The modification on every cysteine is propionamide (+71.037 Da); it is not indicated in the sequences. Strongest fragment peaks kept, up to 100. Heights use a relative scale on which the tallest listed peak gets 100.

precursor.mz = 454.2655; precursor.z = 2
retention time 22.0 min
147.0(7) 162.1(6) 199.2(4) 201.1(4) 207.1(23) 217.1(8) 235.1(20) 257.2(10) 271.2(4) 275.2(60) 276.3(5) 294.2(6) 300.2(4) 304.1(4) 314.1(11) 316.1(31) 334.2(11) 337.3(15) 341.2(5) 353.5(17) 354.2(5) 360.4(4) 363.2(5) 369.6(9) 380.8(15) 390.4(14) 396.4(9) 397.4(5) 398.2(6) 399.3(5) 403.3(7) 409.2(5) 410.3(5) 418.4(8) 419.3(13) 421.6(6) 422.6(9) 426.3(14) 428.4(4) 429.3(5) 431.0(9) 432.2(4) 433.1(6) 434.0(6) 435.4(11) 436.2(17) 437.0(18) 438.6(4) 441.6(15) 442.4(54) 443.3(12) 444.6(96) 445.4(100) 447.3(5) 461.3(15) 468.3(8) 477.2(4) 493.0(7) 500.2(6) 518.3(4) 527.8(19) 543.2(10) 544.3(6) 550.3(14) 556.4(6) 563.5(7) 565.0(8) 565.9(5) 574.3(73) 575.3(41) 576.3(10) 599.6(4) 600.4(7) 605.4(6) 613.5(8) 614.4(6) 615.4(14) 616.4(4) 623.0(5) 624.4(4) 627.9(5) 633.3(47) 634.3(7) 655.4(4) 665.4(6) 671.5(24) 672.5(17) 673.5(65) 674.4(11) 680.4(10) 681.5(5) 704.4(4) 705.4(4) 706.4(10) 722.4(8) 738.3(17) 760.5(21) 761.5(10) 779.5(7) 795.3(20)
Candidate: FSVLADKK
Estimated probability: 99%
Mods: none
Chemical formula: C42H70N10O12
Backbone bonds with an ion: 7 of 7
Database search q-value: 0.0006
Fragment ions:
- parent-H2O^2, 445.4
- y5, 574.3
- y6, 673.5
- y2, 275.2
- b6, 633.3
- b3-H2O, 316.1
- a2, 207.1
- y7, 760.5
- b2, 235.1
- y4, 461.3
- y6^2, 337.3
- y7^2, 380.8
- b6-H2O, 615.4
- y3, 390.4
- a4, 419.3
- y6 isotope, 674.4
- b3, 334.2
- y2-H2O, 257.2
- b2-H2O, 217.1
- y1, 147.0
- b6 isotope, 634.3
- y5-H2O, 556.4
- b5-H2O, 500.2
- b4-H2O, 429.3
- b4, 447.3
- b5, 518.3
- b6-H2O isotope, 616.4
- y6-H2O, 655.4

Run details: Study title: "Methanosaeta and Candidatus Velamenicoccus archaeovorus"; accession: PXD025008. Sample details: run type: fraction series; organism: Methanosaeta and Candidatus Velamenicoccus archaeovorus (enrichment culture); material: cells; medium: methanogenic medium with limonene as carbon source; extract: 10 000 S pellet (10kS cells); fraction: gel slice 04. Enzymatic digestion was performed using trypsin. Acquisition details: instrument LTQ Orbitrap Velos, fragmentation CID. Expect fragment mass errors of up to 0.5 m/z.